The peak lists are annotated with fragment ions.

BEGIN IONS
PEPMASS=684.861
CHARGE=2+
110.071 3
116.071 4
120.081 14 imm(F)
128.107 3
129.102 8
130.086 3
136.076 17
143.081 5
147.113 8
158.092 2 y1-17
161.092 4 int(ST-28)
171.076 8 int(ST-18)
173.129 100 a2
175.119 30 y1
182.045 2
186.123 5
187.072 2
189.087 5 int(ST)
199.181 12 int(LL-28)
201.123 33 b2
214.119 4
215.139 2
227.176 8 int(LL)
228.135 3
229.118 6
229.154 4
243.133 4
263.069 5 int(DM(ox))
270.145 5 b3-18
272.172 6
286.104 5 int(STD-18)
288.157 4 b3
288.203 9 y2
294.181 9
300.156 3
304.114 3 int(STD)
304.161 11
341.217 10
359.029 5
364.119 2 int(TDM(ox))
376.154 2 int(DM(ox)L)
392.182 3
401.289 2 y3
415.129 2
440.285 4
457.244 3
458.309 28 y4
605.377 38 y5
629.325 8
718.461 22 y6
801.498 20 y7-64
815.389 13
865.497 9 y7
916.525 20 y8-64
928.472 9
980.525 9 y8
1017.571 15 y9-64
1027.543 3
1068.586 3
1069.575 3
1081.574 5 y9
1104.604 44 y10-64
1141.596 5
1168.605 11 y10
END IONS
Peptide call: SLSTDM(ox)LFGLLR (firm)
Modified residues: oxidation on M6
Bond coverage: 10 of 11
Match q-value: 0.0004
Observed mass: 1367.707 Da
Order taken from the database: S1-L2

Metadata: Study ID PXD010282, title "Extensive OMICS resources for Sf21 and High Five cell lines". The study's record names Spodoptera frugiperda and Trichoplusia ni. The sample: strain: Sf21; material: cells; extract: tryptic peptides, high pH reversed-phase prefractionated; method: MaxQuant Andromeda peak list, HCD FTMS. Protein cleavage by trypsin. Where isotope peaks gave a fragment's charge, it was converted to its singly charged m/z.